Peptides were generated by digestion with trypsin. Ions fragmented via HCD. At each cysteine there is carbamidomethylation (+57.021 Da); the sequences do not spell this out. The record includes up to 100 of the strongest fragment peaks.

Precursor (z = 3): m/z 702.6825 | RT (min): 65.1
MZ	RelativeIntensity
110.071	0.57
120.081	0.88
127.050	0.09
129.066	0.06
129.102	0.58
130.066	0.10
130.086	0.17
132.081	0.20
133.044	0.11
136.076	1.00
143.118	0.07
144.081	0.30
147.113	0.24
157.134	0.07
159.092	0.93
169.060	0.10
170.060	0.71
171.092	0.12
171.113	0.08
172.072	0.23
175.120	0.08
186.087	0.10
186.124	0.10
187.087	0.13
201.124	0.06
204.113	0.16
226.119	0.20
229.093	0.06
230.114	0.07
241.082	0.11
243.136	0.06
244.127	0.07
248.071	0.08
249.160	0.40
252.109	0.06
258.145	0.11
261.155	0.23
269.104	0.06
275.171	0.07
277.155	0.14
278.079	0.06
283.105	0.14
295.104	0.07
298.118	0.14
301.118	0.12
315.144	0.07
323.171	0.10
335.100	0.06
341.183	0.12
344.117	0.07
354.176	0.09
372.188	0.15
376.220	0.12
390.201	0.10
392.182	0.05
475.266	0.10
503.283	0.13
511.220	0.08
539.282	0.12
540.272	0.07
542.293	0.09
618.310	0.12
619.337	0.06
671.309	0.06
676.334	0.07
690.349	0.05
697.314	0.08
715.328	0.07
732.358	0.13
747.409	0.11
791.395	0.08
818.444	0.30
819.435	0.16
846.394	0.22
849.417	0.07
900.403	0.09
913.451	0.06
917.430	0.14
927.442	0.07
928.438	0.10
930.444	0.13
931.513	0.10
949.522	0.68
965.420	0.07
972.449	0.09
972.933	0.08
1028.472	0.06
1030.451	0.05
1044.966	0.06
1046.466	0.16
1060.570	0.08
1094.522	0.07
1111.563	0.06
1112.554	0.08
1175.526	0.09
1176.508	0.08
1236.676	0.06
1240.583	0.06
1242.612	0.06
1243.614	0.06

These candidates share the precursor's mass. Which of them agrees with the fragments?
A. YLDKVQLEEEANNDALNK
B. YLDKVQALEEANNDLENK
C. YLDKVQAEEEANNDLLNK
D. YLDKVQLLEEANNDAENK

B; YLDKVQALEEANNDLENK. Matched b and y fragment ions: 6 for A, 17 for B, 7 for C and 7 for D.

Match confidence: almost certain, 99%
Ion assignments:
y1-18	129.10
y1-17	130.09
Y immonium	136.08
y1	147.11
y3-17^2+	187.09
y4-18^2+	243.14
y2-17	244.13
a2	249.16
y2	261.16
b2	277.16
y3-18	372.19
y3	390.20
b3	392.18
y4	503.28
y5	618.31
b5	619.34
y12-18^2+	671.31
y6-17	715.33
y6	732.36
b6	747.41
b7	818.44
y7	846.39
y15-17^2+	849.42
y8-17	900.40
y8	917.43
b8	931.51
y9-18	1028.47
y9	1046.47
b9	1060.57
y10	1175.53
b11-18	1242.61
b11-17	1243.61